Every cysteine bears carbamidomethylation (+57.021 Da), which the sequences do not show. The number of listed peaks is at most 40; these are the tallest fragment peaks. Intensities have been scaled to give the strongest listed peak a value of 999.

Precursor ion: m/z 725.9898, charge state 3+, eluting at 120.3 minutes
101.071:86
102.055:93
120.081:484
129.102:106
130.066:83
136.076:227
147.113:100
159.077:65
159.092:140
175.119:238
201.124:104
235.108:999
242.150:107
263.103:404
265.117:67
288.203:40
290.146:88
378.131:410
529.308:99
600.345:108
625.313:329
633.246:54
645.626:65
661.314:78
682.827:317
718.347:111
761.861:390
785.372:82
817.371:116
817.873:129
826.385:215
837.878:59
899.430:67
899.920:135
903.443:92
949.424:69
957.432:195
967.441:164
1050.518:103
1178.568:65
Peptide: DFDFESAN(deam)AQFNKEEIDR (confident, 98%)
Modifications: deamidation on N8
Elemental formula: C94H134N24O36
Matched intensity: 72%
Bond coverage: 11 of 17
Organism: Homo sapiens
Observed mass: 2174.948 Da
Stretches of unproven order: D1-F2, A9-Q10, F11-K13, E14-I16
Marked peaks:
m/z 235.108: a2
m/z 120.081: imm(F)
m/z 378.131: b3
m/z 263.103: b2
m/z 761.861: y13++
m/z 625.313: y10++
m/z 682.827: y11++
m/z 175.119: y1
m/z 826.385: y14++
m/z 957.432: y16++
m/z 899.920: y15++
m/z 817.873: y14-NH3++
m/z 817.371: y14-H2O++
m/z 718.347: y12++
m/z 1050.518: y8
m/z 102.055: imm(E)
m/z 290.146: y2
m/z 101.071: imm(Q)
m/z 661.314: y5
m/z 159.077: internal SA

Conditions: The biological material was derived from Homo sapiens. Enzyme: trypsin. MS/MS fragmentation: HCD.